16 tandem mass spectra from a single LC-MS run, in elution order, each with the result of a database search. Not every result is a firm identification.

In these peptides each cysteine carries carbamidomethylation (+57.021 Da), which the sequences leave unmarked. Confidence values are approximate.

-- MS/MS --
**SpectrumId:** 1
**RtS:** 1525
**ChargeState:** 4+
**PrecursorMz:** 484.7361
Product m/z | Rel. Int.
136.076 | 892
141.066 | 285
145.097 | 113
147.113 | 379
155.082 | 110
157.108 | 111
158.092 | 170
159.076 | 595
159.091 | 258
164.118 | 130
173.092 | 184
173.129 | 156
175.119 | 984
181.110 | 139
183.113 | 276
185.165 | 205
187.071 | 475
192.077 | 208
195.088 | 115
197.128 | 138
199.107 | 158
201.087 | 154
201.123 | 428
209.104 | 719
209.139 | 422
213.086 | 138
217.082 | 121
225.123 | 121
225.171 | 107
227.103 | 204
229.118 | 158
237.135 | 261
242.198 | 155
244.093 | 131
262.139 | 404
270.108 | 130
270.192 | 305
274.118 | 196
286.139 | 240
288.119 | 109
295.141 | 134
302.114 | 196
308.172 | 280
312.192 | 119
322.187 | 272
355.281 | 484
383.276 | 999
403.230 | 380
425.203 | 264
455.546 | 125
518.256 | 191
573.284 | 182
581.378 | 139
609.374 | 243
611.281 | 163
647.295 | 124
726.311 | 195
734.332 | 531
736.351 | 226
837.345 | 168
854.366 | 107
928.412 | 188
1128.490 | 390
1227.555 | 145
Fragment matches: 141.066 -> b2-H2O; 157.108 -> y1-H2O; 158.092 -> y1-NH3; 159.076 -> b2; 175.119 -> y1; 270.108 -> b3-H2O; 286.139 -> internal GEV; 288.119 -> b3; 308.172 -> internal AHV; 322.187 -> internal IAH; 403.230 -> y3; 455.546 -> y12(3+); 518.256 -> y4; 647.295 -> y5; 734.332 -> y6; 854.366 -> y7-NH3; 928.412 -> y8; 1128.490 -> y10; 1227.555 -> y11
Suggested sequence: TGEVIAHVAEGHSEDIDR with an M+1 precursor [firm, 99%]
Modifications: none
Chemical formula: C80H127N25O31

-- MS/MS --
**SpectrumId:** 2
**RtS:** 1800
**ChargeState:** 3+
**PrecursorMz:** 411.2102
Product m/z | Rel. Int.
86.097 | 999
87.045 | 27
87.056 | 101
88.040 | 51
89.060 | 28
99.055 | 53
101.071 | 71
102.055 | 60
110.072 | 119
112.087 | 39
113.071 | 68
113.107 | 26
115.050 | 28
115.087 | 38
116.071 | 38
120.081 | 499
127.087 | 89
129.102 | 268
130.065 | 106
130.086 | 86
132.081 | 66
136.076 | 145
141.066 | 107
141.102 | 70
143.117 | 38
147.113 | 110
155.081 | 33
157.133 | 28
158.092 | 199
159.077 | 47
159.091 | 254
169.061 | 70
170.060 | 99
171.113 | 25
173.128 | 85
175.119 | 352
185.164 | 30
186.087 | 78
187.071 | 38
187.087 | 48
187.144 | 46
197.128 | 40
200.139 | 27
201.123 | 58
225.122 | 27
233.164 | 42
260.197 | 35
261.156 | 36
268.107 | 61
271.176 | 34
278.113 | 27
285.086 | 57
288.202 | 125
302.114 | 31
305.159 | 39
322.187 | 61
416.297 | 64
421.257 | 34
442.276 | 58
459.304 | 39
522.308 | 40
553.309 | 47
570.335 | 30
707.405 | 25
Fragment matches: 86.097 -> immonium L/I; 87.056 -> a1; 88.040 -> immonium D; 101.071 -> immonium Q; 112.087 -> immonium R-NH3; 141.066 -> internal AS-H2O; 158.092 -> a2; 159.077 -> internal AS; 159.091 -> immonium W; 169.061 -> b2-NH3; 175.119 -> y1; 186.087 -> b2; 187.071 -> internal DA; 271.176 -> y2-NH3; 288.202 -> y2; 302.114 -> internal WD; 442.276 -> y3-NH3; 459.304 -> y3; 570.335 -> y4-NH3
Suggested sequence: NAWDASQK(+43.01)IR [tentative, 40%]

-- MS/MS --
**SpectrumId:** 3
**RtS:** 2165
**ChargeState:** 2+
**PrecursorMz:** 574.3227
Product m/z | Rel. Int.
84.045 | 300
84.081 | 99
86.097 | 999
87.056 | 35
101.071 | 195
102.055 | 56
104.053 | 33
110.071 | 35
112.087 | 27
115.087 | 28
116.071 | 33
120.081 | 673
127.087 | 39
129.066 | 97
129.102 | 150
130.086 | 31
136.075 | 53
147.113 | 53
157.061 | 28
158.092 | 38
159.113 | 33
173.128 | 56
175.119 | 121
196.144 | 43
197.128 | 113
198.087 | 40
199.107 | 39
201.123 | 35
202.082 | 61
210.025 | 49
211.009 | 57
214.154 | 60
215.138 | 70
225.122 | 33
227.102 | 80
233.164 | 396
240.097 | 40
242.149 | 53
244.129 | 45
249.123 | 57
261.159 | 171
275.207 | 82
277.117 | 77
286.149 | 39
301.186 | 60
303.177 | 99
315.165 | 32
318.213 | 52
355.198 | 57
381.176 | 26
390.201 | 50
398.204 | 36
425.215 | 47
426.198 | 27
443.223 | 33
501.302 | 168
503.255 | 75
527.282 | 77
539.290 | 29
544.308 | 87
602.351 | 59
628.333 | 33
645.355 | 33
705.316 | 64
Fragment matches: 84.045 -> immonium E-H2O; 84.081 -> immonium K-NH3; 86.097 -> immonium L/I; 102.055 -> immonium E; 120.081 -> immonium F; 129.102 -> y1-H2O; 130.086 -> y1-NH3; 147.113 -> y1; 197.128 -> internal IT-H2O; 199.107 -> internal TP; 215.138 -> internal IT; 227.102 -> internal PE; 233.164 -> a2; 249.123 -> internal FE-CO; 261.159 -> b2; 277.117 -> internal FE; 301.186 -> y2-NH3; 318.213 -> y2; 390.201 -> b3; 398.204 -> internal PEK(+43.01); 527.282 -> y4-NH3; 544.308 -> y4; 628.333 -> y5-NH3; 645.355 -> y5
Suggested sequence: LFEITPEK(+43.01)K [fair, 75%]

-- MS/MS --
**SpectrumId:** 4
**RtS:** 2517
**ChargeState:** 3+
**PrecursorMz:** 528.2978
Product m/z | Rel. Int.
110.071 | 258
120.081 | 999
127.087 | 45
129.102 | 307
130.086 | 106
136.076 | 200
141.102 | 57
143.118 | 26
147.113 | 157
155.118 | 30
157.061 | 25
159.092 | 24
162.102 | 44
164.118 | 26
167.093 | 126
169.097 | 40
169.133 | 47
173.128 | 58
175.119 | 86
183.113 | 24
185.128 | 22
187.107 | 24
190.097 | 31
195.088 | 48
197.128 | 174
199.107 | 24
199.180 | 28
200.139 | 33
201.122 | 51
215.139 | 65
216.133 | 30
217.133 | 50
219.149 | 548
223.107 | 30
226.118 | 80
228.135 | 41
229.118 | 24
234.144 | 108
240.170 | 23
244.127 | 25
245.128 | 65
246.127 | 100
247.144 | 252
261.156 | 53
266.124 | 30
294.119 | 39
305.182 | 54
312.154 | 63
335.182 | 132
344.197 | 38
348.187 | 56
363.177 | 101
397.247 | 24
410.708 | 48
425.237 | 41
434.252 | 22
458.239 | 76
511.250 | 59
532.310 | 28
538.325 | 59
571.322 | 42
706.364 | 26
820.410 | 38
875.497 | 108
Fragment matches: 110.071 -> immonium H; 120.081 -> immonium F; 129.102 -> y1-H2O; 130.086 -> y1-NH3; 141.102 -> internal PA-CO; 147.113 -> y1; 167.093 -> internal GH-CO; 169.097 -> internal PA; 169.133 -> internal VP-CO; 185.128 -> internal IA; 195.088 -> internal GH; 197.128 -> internal VP; 200.139 -> internal NI-CO; 201.122 -> y4-NH3(2+); 216.133 -> y2-H2O; 217.133 -> internal PF-CO; 219.149 -> a2; 226.118 -> internal PAG; 228.135 -> internal NI; 234.144 -> y2; 245.128 -> internal PF; 247.144 -> b2; 266.124 -> internal AGH; 305.182 -> y3; 344.197 -> internal PFV; 363.177 -> internal PAGH; 458.239 -> internal PFVN; 532.310 -> y5; 571.322 -> b6; 875.497 -> y8
Suggested sequence: FVVPAGHPFVNIASK [firm, 99%]
Modifications: none
Chemical formula: C76H115N19O18
Precursor error: +3.0 ppm

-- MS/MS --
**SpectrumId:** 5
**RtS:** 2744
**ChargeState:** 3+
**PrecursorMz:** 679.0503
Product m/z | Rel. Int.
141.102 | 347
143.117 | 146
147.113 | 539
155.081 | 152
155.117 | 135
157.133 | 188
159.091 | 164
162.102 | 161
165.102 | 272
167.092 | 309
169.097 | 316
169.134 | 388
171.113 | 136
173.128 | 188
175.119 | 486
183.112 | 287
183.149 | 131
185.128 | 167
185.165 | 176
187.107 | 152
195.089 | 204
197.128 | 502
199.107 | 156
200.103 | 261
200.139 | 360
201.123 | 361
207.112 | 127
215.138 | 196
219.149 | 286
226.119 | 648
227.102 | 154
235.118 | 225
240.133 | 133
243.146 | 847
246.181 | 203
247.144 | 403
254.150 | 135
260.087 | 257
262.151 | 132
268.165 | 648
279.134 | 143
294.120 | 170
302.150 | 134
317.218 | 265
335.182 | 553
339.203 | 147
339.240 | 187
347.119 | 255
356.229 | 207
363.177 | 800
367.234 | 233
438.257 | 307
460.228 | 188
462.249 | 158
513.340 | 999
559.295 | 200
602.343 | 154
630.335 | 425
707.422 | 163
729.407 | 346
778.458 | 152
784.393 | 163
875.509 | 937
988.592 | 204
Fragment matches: 147.113 -> y1; 226.119 -> b2-NH3; 243.146 -> b2; 246.181 -> y2; 260.087 -> internal SGD; 268.165 -> internal PVA; 317.218 -> y3; 339.203 -> b3-NH3; 347.119 -> internal SSGD; 356.229 -> b3; 363.177 -> internal PAGH; 367.234 -> internal PVAV; 438.257 -> y9(2+); 460.228 -> internal PAGHP; 513.340 -> y5; 559.295 -> internal PAGHPV; 707.422 -> y7; 778.458 -> y8; 875.509 -> y9; 988.592 -> y10
Suggested sequence: AK(+43.01)LSSGDVFVIPAGHPVAVK [fair, 80%]; or (+43.01)-AKLSSGDVFVIPAGHPVAVK [speculative, 10%]
Too few site-determining ions to place the modification firmly.

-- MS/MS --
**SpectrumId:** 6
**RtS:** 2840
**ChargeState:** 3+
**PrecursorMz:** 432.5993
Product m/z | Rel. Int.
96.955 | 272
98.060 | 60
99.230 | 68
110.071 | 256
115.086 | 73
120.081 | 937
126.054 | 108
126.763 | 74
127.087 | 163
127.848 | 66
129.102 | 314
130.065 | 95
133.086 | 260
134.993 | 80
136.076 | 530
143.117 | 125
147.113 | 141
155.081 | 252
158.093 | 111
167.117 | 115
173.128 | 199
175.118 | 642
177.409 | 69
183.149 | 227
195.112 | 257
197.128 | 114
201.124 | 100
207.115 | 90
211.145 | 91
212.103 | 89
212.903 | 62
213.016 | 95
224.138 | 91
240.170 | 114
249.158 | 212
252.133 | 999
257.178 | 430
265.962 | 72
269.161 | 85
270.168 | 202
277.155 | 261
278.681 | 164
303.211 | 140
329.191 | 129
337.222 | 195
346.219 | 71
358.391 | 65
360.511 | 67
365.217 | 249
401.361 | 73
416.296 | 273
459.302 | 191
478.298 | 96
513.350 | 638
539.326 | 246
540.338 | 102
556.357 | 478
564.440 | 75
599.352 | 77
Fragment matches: 136.076 -> immonium Y; 158.093 -> y1-NH3; 175.118 -> y1; 249.158 -> a2; 252.133 -> internal PPG; 270.168 -> y4-NH3(2+); 277.155 -> b2; 278.681 -> y4(2+); 329.191 -> y2-NH3; 346.219 -> y2; 365.217 -> internal PPGI; 459.302 -> y3; 478.298 -> internal PGIPL; 539.326 -> y4-NH3; 556.357 -> y4
Suggested sequence: IYVPPGIPLK(+43.01)R [good, 90%]
Modifications: carbamylation on K10
Chemical formula: C62H102N16O14
Precursor error: -0.1 ppm

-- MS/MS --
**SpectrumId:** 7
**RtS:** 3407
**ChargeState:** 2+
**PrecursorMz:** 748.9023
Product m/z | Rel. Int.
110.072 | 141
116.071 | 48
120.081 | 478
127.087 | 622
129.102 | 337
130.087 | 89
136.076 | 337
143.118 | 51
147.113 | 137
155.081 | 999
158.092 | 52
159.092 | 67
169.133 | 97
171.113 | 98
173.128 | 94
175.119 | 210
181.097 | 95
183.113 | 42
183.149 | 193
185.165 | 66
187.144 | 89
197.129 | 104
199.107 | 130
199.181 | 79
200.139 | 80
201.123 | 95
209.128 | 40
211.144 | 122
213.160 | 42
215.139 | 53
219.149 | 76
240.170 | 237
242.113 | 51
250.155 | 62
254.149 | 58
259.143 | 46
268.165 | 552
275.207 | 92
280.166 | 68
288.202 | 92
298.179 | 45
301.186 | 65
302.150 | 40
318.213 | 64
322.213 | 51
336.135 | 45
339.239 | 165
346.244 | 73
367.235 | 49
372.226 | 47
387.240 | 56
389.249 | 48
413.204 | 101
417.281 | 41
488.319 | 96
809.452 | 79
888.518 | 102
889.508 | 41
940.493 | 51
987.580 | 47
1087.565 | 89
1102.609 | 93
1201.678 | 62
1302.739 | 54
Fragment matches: no assignments
Suggested sequence: none found

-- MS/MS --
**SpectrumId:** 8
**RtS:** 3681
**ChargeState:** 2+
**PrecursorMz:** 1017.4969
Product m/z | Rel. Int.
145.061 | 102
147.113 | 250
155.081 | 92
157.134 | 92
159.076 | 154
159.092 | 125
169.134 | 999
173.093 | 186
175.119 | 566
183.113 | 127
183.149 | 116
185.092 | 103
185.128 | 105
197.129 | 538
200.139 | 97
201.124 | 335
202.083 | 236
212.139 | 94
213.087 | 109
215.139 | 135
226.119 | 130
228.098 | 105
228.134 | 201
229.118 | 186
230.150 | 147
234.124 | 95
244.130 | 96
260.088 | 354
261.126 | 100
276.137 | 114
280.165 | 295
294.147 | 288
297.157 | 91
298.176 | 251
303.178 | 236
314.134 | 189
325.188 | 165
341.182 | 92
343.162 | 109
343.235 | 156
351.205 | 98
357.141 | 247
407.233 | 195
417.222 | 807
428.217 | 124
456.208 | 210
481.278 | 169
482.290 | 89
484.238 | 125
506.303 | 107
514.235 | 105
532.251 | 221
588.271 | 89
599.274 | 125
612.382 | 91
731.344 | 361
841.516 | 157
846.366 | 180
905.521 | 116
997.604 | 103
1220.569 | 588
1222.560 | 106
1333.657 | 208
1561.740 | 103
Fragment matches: 159.076 -> b2; 175.119 -> y1; 228.098 -> b3-H2O; 303.178 -> y2; 343.162 -> internal NLD; 417.222 -> y3; 456.208 -> b5-NH3; 514.235 -> y4-NH3; 588.271 -> b6; 731.344 -> y6; 846.366 -> y7; 1220.569 -> y11; 1333.657 -> y12
Suggested sequence: ASSNLDLLGFGIN(+0.98)AENNQR [tentative, 55%]; or ASSNLDLLGFGINAEN(+0.98)NQR [tentative, 40%]
Too few site-determining ions to place the modification firmly.

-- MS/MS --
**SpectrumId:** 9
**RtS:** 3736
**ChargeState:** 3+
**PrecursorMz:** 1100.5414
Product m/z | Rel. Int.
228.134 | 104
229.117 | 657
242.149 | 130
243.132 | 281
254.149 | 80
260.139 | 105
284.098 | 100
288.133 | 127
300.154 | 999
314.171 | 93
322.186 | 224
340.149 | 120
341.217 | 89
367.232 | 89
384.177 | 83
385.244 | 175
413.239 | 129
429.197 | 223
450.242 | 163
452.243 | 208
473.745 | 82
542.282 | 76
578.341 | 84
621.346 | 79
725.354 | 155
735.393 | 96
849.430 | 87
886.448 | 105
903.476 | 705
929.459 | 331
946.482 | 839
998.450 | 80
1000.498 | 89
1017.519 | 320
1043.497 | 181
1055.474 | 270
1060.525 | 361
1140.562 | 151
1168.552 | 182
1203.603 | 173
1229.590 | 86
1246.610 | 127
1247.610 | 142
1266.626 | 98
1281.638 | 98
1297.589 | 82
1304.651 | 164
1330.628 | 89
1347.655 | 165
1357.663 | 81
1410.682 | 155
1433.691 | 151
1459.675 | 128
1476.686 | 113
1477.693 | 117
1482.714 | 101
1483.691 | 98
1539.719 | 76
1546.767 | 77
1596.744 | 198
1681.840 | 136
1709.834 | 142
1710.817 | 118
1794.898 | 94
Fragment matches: 228.134 -> internal GGL; 229.117 -> b2; 300.154 -> b3; 314.171 -> internal ALE; 322.186 -> y2; 341.217 -> internal GGLI; 385.244 -> a4; 413.239 -> b4; 429.197 -> internal DALE; 450.242 -> y3; 542.282 -> b5; 725.354 -> internal PDNRIE; 1247.610 -> y9; 1266.626 -> b11; 1330.628 -> y10-H2O; 1347.655 -> b24(2+); 1459.675 -> y11-H2O; 1477.693 -> y11; 1482.714 -> b13; 1539.719 -> b14; 1596.744 -> b15; 1681.840 -> a16; 1709.834 -> b16
Suggested sequence: LDALEPDNRIESEGGLIETW(+15.99)NPNNRQFR [tentative, 50%]; or LDALEPDNRIESEGGLIETWNP(+15.99)NNRQFR [speculative, 20%]
Too few site-determining ions to place the modification firmly.

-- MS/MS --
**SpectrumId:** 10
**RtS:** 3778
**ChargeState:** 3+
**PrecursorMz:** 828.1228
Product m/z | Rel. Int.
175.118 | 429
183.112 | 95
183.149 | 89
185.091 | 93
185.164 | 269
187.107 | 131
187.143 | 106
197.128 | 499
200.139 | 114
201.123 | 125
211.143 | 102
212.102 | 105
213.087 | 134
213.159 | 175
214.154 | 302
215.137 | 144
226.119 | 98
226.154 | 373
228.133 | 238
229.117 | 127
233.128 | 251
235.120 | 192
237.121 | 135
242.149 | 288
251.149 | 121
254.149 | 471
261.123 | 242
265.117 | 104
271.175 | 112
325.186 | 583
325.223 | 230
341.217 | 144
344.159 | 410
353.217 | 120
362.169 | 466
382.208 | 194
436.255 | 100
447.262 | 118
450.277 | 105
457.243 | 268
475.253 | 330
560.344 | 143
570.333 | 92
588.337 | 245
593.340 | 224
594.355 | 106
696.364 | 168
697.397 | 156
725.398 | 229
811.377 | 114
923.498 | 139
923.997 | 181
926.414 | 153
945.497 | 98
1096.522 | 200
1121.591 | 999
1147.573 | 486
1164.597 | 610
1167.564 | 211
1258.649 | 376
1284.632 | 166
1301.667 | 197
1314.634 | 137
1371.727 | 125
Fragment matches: no assignments
Suggested sequence: no peptide assigned

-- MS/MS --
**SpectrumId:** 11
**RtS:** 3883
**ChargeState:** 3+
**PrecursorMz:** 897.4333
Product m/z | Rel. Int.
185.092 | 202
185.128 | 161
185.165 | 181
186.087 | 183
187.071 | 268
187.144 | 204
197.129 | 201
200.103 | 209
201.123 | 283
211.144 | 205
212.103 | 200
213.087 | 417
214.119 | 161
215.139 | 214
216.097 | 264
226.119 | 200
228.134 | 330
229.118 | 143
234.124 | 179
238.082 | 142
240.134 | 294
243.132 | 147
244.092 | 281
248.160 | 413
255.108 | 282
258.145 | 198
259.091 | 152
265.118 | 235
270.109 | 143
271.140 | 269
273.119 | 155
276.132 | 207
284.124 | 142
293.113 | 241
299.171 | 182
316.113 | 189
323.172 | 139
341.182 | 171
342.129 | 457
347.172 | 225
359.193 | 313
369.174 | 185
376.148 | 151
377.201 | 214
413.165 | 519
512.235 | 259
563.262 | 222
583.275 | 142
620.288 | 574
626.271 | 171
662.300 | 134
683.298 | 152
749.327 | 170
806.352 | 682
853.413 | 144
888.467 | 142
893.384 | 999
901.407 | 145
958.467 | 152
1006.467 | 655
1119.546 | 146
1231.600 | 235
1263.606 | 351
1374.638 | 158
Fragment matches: 200.103 -> internal GAA; 240.134 -> internal GSI-H2O; 244.092 -> internal GEG; 248.160 -> y2; 255.108 -> internal QGS-H2O; 258.145 -> internal GSI; 271.140 -> b3; 273.119 -> internal QGS; 276.132 -> internal AFG; 299.171 -> internal AVQ; 316.113 -> internal DEA; 342.129 -> internal PDE; 347.172 -> internal AFGA; 359.193 -> y3-H2O; 377.201 -> y3; 413.165 -> internal PDEA; 512.235 -> internal PDEAV; 563.262 -> y5; 583.275 -> internal PDEAVA; 620.288 -> y6; 683.298 -> b7; 749.327 -> y7; 806.352 -> y8; 853.413 -> b9; 893.384 -> y9; 1006.467 -> y10; 1119.546 -> y11; 1263.606 -> y13; 1374.638 -> y14-NH3
Suggested sequence: GVNPDEAVAFGAAVQGSILSGEGGEETK with an M+1 precursor [tentative, 50%]; or GVNPDEAVAFGAAVQ(+0.98)GSILSGEGGEETK [tentative, 40%]
The 1 Da shift has two readings: isotope or deamidation.

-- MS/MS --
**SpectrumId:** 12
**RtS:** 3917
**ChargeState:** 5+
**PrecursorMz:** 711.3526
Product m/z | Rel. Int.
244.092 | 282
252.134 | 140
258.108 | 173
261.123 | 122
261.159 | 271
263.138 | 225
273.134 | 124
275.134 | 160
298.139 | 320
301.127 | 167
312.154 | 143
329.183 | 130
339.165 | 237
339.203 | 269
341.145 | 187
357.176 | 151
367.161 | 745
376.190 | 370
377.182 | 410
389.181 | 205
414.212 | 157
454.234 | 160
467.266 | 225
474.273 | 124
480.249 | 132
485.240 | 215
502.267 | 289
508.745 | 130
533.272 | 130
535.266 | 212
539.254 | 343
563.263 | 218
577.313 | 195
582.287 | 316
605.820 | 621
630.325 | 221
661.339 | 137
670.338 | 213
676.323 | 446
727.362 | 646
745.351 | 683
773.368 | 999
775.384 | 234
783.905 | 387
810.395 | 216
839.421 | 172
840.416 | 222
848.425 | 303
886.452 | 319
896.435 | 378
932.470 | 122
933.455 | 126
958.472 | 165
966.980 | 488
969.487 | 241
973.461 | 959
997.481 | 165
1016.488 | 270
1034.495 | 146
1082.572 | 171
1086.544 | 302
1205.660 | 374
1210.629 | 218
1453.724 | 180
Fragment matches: 261.123 -> y4-H2O(2+); 275.134 -> b2-NH3; 376.190 -> y3; 539.254 -> y4; 582.287 -> y15(3+); 676.323 -> y5; 773.368 -> y6; 886.452 -> y7; 969.487 -> b8-NH3
Suggested sequence: KYPQLQDLDLFVSCVEIN(+0.98)EGALMLPHYNSR with an M+2 precursor [tentative, 40%]; or KYPQ(+0.98)LQDLDLFVSCVEINEGALMLPHYNSR with an M+2 precursor [speculative, 10%]; or KYPQLQ(+0.98)DLDLFVSCVEINEGALMLPHYNSR with an M+2 precursor [speculative, 10%]

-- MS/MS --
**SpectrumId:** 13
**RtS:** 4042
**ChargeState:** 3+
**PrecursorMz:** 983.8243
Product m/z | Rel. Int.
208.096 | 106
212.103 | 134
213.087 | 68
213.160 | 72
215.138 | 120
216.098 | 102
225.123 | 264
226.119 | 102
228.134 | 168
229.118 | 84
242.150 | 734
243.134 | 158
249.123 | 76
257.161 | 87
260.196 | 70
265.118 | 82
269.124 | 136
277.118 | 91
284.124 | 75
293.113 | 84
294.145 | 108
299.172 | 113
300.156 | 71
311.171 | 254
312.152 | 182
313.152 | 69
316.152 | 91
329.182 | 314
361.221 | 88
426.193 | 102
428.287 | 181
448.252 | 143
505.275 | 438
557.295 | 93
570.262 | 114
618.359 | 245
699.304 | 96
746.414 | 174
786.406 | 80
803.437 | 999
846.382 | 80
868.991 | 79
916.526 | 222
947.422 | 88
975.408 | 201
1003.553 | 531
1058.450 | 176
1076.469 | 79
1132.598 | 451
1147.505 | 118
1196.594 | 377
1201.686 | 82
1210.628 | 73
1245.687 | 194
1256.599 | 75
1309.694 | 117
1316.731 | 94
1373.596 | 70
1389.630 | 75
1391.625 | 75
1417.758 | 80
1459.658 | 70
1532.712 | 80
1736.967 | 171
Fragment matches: 213.087 -> internal DP; 215.138 -> internal LE-CO; 216.098 -> internal QS; 225.123 -> b2-NH3; 229.118 -> internal LD; 242.150 -> b2; 243.134 -> internal LE; 249.123 -> internal EF-CO; 257.161 -> y2-NH3; 277.118 -> internal EF; 299.172 -> internal LGQ; 311.171 -> b3-H2O; 312.152 -> b3-NH3; 316.152 -> internal SLD; 329.182 -> b3; 361.221 -> y3; 448.252 -> y4; 505.275 -> y5; 557.295 -> b5; 570.262 -> internal PSNRD; 618.359 -> y6; 699.304 -> internal PSNRDE; 746.414 -> y7; 786.406 -> y8-NH3; 803.437 -> y8; 916.526 -> y9; 1003.553 -> y10; 1132.598 -> y11; 1196.594 -> y22(2+); 1245.687 -> y12; 1316.731 -> y13; 1417.758 -> y14
Suggested sequence: LQSLDPSNRDEFETALESLGQIGSSVR with an M+1 precursor [firm, 98%]
Modifications: none
Chemical formula: C124H202N36O47

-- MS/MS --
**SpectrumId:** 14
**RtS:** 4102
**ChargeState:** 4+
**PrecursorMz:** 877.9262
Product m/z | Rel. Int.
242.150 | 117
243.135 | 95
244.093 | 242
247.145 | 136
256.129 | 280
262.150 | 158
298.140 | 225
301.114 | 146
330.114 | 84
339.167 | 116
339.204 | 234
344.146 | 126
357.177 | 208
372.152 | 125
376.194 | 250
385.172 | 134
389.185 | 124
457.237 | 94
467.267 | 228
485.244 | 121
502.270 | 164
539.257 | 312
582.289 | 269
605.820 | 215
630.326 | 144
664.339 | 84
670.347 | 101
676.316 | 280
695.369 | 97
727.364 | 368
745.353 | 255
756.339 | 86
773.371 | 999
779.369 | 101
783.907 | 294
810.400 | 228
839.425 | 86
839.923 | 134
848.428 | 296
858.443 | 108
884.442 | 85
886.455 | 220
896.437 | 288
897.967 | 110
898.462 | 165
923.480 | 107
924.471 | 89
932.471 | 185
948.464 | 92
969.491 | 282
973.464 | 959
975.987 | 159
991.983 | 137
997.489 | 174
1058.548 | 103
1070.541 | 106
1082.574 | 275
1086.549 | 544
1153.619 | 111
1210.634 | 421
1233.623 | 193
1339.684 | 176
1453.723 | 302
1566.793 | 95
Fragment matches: 242.150 -> internal GAL; 301.114 -> internal NEG; 339.204 -> internal PQL; 344.146 -> internal DLD; 357.177 -> internal LQD; 372.152 -> b3-NH3; 389.185 -> b3; 467.267 -> internal PQLQ; 485.244 -> b4-NH3; 502.270 -> b4; 582.289 -> internal PQLQD; 630.326 -> b5; 664.339 -> y12-H2O(2+); 745.353 -> b6; 858.443 -> b7; 884.442 -> y23(3+); 973.464 -> b8; 1086.549 -> b9; 1153.619 -> y10-CH4SO; 1233.623 -> b10
Suggested sequence: YPQLQDLDLFVSCVEINEGALM(+15.99)LPHYNSRA [good, 85%]
Modifications: oxidation on M22
Chemical formula: C155H238N40O49S2
Precursor error: -1.3 ppm

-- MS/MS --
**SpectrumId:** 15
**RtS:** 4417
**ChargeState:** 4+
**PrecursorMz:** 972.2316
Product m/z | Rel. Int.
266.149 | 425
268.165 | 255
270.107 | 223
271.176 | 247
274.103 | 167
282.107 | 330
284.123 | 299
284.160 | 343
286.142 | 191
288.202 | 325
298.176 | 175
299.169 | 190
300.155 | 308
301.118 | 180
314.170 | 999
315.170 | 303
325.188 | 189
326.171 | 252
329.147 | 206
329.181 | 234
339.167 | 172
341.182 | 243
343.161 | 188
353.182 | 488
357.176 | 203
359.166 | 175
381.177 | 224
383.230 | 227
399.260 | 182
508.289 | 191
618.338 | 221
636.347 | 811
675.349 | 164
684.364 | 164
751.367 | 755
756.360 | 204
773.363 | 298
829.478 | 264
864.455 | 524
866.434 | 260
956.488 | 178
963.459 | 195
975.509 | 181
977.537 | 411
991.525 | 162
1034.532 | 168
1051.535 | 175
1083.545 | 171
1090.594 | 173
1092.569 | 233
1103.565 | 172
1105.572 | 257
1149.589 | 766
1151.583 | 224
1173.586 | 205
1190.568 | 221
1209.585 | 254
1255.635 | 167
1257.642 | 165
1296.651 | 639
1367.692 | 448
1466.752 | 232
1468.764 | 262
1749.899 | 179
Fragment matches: 266.149 -> internal PSV-H2O; 274.103 -> internal DAS; 284.123 -> internal PAD; 284.160 -> internal PSV; 286.142 -> internal GDL; 300.155 -> internal ALD; 314.170 -> b3; 326.171 -> internal LDP; 343.161 -> internal PASS; 357.176 -> internal IDQ; 383.230 -> internal PSVV; 508.289 -> y4; 636.347 -> y5; 675.349 -> y12-H2O(2+); 684.364 -> y12(2+); 751.367 -> y6; 864.455 -> y7; 866.434 -> b9; 977.537 -> y8; 1034.532 -> b11; 1051.535 -> y20-H2O(2+); 1092.569 -> y9; 1103.565 -> b12-H2O; 1149.589 -> y10; 1190.568 -> b13-H2O; 1209.585 -> b26(2+); 1296.651 -> y11; 1367.692 -> y12; 1466.752 -> y13; 1749.899 -> y16
Suggested sequence: LEAISTGGHPASSPADASDAALDPSVVAFGDLIDQYLGR with an M+2 precursor [good, 90%]
Modifications: none
Chemical formula: C169H263N45O60

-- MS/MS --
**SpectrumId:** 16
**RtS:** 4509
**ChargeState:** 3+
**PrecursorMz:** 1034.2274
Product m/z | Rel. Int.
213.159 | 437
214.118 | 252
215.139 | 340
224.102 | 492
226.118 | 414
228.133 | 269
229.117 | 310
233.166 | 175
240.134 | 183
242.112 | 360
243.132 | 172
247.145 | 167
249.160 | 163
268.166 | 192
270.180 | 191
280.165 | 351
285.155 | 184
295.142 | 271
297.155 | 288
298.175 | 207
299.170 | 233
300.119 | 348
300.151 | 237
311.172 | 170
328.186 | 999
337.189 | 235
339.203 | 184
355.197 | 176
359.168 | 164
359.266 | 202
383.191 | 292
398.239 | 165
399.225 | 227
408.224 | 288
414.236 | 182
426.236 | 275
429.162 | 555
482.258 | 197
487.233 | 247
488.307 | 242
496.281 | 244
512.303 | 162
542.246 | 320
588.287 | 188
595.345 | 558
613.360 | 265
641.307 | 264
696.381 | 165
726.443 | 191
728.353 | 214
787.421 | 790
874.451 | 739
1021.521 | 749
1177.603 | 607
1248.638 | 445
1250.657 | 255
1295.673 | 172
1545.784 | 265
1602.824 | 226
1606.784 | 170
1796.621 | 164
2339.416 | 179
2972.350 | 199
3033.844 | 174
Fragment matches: 213.159 -> b2; 224.102 -> internal GPS-H2O; 228.133 -> internal AGV; 242.112 -> internal GPS; 268.166 -> internal LGP; 270.180 -> internal VVA; 280.165 -> internal PSI-H2O; 298.175 -> internal PSI; 300.119 -> internal PSD; 328.186 -> b3; 339.203 -> internal ALGP; 355.197 -> internal LGPS; 359.266 -> y3; 399.225 -> internal VDLA; 426.236 -> internal PSIAG; 429.162 -> internal PSDE; 488.307 -> y4; 512.303 -> b5; 542.246 -> internal PSDEL; 595.345 -> b6-H2O; 613.360 -> b6; 726.443 -> b7; 787.421 -> y7; 874.451 -> y8; 1021.521 -> y9; 1177.603 -> y11; 1248.638 -> y12; 1602.824 -> y16
Suggested sequence: IVDLATLTGACVVALGPSIAGVFSPSDELVK with an M+1 precursor [good, 90%]
Modifications: only the fixed ones
Chemical formula: C139H231N33O44S

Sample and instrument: Cleavage enzyme: trypsin. The spectra were recorded with HCD fragmentation.